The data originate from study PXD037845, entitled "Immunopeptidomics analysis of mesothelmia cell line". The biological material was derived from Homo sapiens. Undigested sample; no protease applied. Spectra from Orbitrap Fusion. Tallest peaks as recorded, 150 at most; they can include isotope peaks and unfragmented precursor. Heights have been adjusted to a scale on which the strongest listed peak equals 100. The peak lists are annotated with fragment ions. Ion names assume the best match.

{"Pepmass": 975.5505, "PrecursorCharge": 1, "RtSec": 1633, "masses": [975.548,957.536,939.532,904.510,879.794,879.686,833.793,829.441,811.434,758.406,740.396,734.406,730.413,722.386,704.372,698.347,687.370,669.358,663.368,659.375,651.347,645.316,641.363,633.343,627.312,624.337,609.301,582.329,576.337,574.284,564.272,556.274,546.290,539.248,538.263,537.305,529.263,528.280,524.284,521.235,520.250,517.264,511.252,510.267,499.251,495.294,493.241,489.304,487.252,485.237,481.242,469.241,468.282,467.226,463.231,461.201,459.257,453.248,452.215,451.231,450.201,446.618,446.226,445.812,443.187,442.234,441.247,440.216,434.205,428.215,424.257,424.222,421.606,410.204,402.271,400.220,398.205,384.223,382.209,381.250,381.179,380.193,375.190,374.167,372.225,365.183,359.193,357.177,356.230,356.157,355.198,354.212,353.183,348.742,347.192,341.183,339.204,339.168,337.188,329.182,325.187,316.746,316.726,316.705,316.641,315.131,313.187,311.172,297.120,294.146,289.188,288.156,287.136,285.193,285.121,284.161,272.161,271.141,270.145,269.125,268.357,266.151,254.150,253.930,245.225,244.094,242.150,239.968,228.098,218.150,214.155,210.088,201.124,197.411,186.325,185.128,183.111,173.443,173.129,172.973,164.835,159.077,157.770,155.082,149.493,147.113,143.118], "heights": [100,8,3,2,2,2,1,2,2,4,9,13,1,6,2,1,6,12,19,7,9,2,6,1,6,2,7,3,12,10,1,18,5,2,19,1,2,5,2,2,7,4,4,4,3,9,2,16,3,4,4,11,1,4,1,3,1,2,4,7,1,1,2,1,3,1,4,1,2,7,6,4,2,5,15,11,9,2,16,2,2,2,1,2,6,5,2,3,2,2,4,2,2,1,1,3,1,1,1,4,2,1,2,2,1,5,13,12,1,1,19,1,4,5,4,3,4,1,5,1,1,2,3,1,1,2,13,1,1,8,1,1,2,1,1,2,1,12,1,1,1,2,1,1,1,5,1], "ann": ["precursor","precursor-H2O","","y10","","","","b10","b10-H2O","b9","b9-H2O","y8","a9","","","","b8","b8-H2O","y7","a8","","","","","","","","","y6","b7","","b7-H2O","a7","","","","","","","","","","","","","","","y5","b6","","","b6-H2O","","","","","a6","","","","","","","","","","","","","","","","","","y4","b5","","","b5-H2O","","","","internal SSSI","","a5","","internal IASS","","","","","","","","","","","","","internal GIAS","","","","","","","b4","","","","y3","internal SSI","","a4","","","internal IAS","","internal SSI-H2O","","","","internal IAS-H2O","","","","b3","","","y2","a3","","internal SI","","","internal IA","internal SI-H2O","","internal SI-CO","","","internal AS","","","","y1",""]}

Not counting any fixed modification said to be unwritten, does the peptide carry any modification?
None.

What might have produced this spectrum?
AGIASSSIAAK
P(correct): 99%

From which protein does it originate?
Interferon alpha-inducible protein 27, mitochondrial (IFI27, P40305), residues 59 to 69.

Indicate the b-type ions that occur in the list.
b3, b4, b5, b6, b7, b8, b9 and b10.

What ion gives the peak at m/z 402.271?
m/z 402.271 = y4; the last 4 residues (IAAK), charge 1+.